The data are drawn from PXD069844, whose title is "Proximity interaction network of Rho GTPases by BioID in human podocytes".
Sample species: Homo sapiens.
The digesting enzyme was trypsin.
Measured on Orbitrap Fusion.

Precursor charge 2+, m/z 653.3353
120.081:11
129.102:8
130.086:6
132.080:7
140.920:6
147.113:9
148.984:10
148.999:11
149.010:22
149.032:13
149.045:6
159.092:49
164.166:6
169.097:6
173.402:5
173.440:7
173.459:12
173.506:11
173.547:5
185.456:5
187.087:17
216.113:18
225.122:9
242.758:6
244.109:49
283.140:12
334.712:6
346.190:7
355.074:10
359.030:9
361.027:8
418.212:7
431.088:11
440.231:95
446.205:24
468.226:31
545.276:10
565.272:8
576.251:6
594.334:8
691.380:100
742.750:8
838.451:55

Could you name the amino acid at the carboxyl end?
It is lysine (K).

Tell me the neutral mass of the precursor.
1304.656 Da, where the mass equals 2 times (m/z − 1.00728).

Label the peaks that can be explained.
[(147.113, "y1"), (691.380, "y6"), (346.190, "y6++"), (838.451, "y7"), (225.122, "b2"), (468.226, "b4"), (129.102, "y1-H2O"), (130.086, "y1-NH3"), (440.231, "a4"), (283.140, "internal PAN"), (446.205, "internal PANY"), (545.276, "internal PANYV"), (120.081, "imm F"), (159.092, "imm W")]

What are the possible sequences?
(-17.03)-QIGWFPANYVK, 99%

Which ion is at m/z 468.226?
The peak at m/z 468.226 comes from b4, that is, the first 4 residues (QIGW), charge 1+.

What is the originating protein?
Intersectin-1 (ITSN1, Q15811), residues 1124 to 1134.

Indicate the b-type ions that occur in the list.
b2 and b4.